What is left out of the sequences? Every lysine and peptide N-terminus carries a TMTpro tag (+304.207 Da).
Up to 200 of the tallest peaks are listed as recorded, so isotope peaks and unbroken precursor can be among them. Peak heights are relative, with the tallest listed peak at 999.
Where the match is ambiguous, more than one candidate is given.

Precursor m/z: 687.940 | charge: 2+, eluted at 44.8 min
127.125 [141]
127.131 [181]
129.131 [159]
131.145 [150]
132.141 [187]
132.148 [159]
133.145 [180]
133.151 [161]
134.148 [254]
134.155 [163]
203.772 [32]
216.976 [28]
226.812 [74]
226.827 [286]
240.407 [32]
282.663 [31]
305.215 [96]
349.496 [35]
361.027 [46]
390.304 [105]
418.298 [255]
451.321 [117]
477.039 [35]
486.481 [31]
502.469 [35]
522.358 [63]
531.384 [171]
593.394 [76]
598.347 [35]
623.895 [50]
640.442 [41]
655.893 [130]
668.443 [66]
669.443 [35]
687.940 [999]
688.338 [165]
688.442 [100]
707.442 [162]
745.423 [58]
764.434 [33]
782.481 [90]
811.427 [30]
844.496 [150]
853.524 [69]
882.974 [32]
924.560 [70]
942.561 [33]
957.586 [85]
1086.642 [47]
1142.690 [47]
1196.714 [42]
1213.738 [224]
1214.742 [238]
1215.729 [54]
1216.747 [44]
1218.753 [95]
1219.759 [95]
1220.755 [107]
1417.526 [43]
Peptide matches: {"LIHNAAK": "almost certain"}
Mods: only the fixed ones
Chemical formula: C50[13C]14H109N13[15N]4O15
Share of listed intensity explained: 66%
Cleavages seen: 6 of 6
Protein match: histidine kinase (asgA, Q6MI65)
Observed mass: 1373.865 Da
Fragment ions:
451.321  y1 +K
522.358  y2 +A
593.394  y3 +A
707.442  y4 +N
844.496  y5 +H
957.586  y6 +I
418.298  b1 +L
531.384  b2 +I
668.443  b3 +H
782.481  b4 +N
853.524  b5 +A
924.560  b6 +A
390.304  a1
640.442  a3
687.940  precursor 2+
305.215  tag ion
127.125  reporter
127.131  reporter
129.131  reporter
131.145  reporter
132.141  reporter
132.148  reporter
133.145  reporter
133.151  reporter
134.148  reporter
134.155  reporter
669.443  b3 13C
688.442  precursor 2+ 13C

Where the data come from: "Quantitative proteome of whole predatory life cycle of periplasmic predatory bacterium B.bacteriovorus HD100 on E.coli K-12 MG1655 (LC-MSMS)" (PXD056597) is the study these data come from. The sample was sourced from Bdellovibrio bacteriovorus HD100. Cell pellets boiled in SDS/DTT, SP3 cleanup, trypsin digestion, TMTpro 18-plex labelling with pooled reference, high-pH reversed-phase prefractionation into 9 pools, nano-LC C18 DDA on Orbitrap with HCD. Recorded for this sample: strain: HD100 and K-12 MG1655; material: cell pellet; genotype: wild type; medium: Ca/HEPES buffer. Digest: trypsin. These spectra were measured on Orbitrap Fusion Lumos.